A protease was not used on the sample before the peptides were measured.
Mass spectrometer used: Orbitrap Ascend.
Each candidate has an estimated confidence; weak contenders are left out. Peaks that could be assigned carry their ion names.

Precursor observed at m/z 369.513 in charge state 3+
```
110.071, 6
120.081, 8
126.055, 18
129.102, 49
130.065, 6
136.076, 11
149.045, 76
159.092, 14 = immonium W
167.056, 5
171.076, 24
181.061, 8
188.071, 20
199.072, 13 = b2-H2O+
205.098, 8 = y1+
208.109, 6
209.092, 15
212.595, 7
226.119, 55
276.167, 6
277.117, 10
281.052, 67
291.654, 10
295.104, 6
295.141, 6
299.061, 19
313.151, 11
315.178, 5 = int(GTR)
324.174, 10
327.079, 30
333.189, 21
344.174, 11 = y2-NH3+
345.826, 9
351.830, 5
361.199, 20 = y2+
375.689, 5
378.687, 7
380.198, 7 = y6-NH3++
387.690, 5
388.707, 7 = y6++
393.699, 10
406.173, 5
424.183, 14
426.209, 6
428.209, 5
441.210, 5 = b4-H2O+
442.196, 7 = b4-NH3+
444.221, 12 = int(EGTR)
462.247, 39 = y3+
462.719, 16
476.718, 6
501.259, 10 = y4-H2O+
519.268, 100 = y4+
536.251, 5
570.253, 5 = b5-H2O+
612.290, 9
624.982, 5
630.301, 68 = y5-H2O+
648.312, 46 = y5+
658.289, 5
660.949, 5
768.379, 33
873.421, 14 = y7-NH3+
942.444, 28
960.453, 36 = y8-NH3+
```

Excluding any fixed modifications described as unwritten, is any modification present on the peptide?
Negative.

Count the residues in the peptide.
Number of residues: 9.

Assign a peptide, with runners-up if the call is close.
- ESNKEGTRW 99%

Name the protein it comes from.
Ubiquitin-fold modifier-conjugating enzyme 1 (UFC1, Q9Y3C8), residues 57 to 65.

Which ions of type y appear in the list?
y1, y2, y3, y4, y5 and y6.

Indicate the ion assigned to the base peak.
It is y4+ at m/z 519.268: the last 4 residues (GTRW), charge 1+.

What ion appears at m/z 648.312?
Ion: y5+. m/z: 648.312. Corresponds to the last 5 residues (EGTRW), charge 1+.